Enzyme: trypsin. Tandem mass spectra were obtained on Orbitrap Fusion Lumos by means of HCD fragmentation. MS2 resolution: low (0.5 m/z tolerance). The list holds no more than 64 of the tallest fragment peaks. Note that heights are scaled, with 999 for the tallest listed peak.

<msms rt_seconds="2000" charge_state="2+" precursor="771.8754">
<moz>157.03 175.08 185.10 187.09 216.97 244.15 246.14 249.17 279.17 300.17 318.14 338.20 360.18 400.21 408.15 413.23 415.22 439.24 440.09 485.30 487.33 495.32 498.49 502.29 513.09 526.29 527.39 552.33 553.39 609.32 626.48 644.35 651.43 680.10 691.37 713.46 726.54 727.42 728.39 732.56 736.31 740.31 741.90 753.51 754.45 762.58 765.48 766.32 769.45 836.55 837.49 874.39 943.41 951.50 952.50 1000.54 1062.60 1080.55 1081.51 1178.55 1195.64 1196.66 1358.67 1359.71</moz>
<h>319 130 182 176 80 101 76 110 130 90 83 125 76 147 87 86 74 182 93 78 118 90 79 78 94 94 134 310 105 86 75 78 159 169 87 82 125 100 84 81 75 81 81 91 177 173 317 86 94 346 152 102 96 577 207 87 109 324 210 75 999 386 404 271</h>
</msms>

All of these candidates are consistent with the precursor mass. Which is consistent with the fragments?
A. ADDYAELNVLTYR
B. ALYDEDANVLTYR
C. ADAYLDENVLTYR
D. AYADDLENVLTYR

Choice B, ALYDEDANVLTYR. Compare the matched b and y ions: 9 for A, 14 for B, 8 for C and 7 for D.

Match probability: 0.99
Peaks accounted for: 157.03 [a2 or y1-H2O] | 175.08 [y1] | 185.10 [b2] | 338.20 [y2] | 439.24 [y3] | 552.33 [y4] | 553.39 [y4 isotope] | 651.43 [y5] | 680.10 [y11^2] | 736.31 [y12^2] | 765.48 [y6] | 766.32 [y6 isotope] | 836.55 [y7] | 837.49 [y7 isotope] | 874.39 [b8-H2O] | 951.50 [y8] | 952.50 [y8 isotope] | 1080.55 [y9] | 1081.51 [y9 isotope] | 1178.55 [y10-NH3] | 1195.64 [y10] | 1196.66 [y10 isotope] | 1358.67 [y11] | 1359.71 [y11 isotope]